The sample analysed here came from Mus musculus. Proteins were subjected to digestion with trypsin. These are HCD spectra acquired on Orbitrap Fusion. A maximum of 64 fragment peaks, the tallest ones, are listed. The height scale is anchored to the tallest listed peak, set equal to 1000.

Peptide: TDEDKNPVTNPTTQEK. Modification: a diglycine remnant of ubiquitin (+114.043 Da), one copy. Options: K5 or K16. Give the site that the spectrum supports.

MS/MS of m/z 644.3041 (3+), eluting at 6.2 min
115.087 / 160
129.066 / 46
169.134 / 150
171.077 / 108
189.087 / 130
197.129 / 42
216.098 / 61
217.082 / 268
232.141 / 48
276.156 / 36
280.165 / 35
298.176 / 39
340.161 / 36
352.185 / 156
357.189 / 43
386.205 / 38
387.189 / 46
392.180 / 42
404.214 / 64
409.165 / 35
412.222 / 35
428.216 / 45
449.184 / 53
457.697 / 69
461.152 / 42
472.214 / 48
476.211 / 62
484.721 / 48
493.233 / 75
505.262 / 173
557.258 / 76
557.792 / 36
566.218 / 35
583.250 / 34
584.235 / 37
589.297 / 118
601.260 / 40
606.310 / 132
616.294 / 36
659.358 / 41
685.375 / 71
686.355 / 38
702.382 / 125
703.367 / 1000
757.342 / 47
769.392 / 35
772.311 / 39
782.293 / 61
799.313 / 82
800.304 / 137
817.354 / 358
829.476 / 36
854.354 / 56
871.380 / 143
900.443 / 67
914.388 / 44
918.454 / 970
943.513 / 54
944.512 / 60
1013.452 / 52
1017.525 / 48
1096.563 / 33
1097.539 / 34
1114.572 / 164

The position is K5, as in TDEDK(+114.04)NPVTNPTTQEK. The evidence from y4 at 505.262, y6 at 703.367 and y8 at 918.454 fits K5 and not K16.

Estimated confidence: almost certain, 99%
Fragment annotation: 703.367 is y6; 918.454 is y8; 217.082 is b2; 505.262 is y4; 1114.572 is y10; 352.185 is y6^2+; 169.134 is int PV-28; 800.304 is b6-17; 606.310 is y5; 189.087 is a2; 557.258 is int PTTQE; 457.697 is b7^2+; 900.443 is y8-18; 404.214 is y3; 216.098 is int TN; 449.184 is b7-17^2+; 1013.452 is b8; 472.214 is int DK(+114.04)N; 1017.525 is y9; 387.189 is y3-17; 428.216 is int PTTQ; 914.388 is b7; 357.189 is int K(+114.04)N; 197.129 is int PV; 461.152 is b4; 601.260 is int EDK(+114.04)N; 298.176 is int PVT; 386.205 is y3-18; 276.156 is y2; 557.792 is y10^2+; 412.222 is int NPVT; 280.165 is int PVT-18; 1097.539 is y10-17; 1096.563 is y10-18